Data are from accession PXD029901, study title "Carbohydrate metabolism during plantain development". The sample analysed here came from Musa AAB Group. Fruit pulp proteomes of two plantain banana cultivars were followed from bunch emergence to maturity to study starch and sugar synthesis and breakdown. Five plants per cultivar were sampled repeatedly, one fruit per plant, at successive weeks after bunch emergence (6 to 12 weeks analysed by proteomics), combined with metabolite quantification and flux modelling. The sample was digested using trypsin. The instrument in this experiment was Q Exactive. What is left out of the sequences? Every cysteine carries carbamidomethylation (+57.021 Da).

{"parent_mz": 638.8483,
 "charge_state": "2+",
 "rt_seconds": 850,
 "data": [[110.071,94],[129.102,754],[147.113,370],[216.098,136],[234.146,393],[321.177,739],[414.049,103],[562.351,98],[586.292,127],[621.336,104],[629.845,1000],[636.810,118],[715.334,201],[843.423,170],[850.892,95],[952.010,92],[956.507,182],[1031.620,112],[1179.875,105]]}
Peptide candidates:
- NTIRDDKISSK	very high
Elemental formula: C52H93N17O20 | Intensity explained: 81% | Bonds covered: 6 of 10 | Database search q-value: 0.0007 | Neutral mass: 1275.682 Da | Order taken from the database: N1-T2, I3-D6
Peak identities: 129.102 = y1-H2O, 147.113 = y1, 216.098 = b2, 234.146 = y2, 321.177 = y3, 562.351 = y5, 629.845 = parent-H2O^2+, 715.334 = b6, 843.423 = b7, 956.507 = b8